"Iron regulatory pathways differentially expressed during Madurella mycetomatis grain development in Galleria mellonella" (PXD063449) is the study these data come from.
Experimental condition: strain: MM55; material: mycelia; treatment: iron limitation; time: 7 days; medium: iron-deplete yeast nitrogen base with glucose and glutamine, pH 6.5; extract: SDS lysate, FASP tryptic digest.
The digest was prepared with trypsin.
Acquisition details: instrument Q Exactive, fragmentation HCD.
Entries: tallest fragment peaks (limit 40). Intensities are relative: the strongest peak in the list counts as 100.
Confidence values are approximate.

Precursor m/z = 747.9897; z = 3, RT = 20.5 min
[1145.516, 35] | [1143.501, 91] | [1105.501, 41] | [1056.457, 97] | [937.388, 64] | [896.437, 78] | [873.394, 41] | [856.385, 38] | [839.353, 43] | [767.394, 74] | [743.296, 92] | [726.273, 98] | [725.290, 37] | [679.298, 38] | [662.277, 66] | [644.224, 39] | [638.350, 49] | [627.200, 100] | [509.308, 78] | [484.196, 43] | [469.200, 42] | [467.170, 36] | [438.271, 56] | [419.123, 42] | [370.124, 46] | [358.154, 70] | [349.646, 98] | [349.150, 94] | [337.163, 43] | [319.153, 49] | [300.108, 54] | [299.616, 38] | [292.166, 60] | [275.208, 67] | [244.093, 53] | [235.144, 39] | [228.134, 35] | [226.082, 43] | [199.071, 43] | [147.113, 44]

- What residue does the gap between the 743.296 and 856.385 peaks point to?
  For a gap of 113.089, the match is leucine or isoleucine (L/I), with residue mass 113.084.

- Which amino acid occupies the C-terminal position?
  Lysine, written K.

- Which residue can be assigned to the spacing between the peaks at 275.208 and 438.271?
  The interval measures 163.063 and matches tyrosine (Y), residue mass 163.063.

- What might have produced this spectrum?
  QAHM[Oxidation]C[Carbamidomethyl]VLNESC[Carbamidomethyl]EEEAYKK
Conf.: firm, 99%

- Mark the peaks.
  147.113,y1
275.208,y2
438.271,y3
509.308,y4
638.350,y5
767.394,y6
896.437,y7
1056.457,y8
1143.501,y9
337.163,b3
484.196,b4
644.224,b5
743.296,b6
856.385,b7
319.153,b3-H2O
467.170,b4-NH3
627.200,b5-NH3
679.298,b6-CH4SO
725.290,b6-H2O
726.273,b6-NH3
839.353,b7-NH3
226.082,NE-H2O internal
228.134,LN internal
244.093,NE internal
292.166,YK internal
419.123,C[Carbamidomethyl]EE internal

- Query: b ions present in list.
  b3, b4, b5, b6 and b7.

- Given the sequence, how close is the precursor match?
  With a calculated m/z of 747.9906, the error comes to -1.2 ppm.

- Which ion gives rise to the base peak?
  The signal at m/z 627.200 is annotated b5-NH3: the first 5 residues (QAHMC), charge 1+ after loss of ammonia.